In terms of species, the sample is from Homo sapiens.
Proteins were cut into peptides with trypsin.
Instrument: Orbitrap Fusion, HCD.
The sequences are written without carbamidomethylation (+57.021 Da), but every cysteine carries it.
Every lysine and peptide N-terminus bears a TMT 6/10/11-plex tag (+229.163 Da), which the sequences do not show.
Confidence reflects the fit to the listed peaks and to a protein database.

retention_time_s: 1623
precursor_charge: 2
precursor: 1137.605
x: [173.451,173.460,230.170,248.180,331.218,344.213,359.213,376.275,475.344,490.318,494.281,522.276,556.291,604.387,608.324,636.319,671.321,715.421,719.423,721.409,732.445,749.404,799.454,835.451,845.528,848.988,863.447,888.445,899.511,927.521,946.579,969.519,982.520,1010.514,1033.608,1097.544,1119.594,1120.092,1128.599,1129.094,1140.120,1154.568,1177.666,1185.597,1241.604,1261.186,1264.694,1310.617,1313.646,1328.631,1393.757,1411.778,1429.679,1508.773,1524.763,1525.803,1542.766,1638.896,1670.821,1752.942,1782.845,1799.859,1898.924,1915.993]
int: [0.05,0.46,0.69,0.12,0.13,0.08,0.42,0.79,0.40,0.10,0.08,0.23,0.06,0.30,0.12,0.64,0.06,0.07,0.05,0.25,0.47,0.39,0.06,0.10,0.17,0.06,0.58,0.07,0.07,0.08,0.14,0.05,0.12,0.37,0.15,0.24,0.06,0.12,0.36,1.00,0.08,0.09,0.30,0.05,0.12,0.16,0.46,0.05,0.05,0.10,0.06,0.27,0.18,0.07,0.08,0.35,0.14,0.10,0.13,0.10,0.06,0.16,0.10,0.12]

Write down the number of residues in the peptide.
The peptide has 16 residues.

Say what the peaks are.
- y1, 376.275
- y2, 475.344
- y3, 604.387
- y4, 732.445
- y5, 845.528
- y6, 946.579
- y7, 1033.608
- y9, 1177.666
- y10, 1264.694
- y12, 1525.803
- y13, 1638.896
- y14, 1752.942
- y15, 1915.993
- b1, 359.213
- b2, 522.276
- b3, 636.319
- b4, 749.404
- b5, 863.447
- b6, 1010.514
- b7, 1097.544
- b8, 1154.568
- b9, 1241.604
- b10, 1328.631
- b11, 1429.679
- b12, 1542.766
- b13, 1670.821
- b14, 1799.859
- b15, 1898.924
- y4-NH3, 715.421
- y11-H2O, 1393.757
- y12-NH3, 1508.773
- b10-H2O, 1310.617
- b12-H2O, 1524.763
- b14-NH3, 1782.845
- a1, 331.218
- a2, 494.281
- a3, 608.324
- a4, 721.409
- a5, 835.451
- a6, 982.520
- prec-H2O++, 1128.599
- prec-NH3++, 1129.094
- intact tag, 230.170

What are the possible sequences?
EYNLNFSGSSTIQEVK
Confidence: firm, 99%
Next best: none in contention

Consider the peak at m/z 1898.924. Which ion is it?
The ion observed at m/z 1898.924 is b15. It represents the first 15 residues (EYNLNFSGSSTIQEV), charge 1+.

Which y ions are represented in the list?
y1, y2, y3, y4, y5, y6, y7, y9, y10, y12, y13, y14 and y15.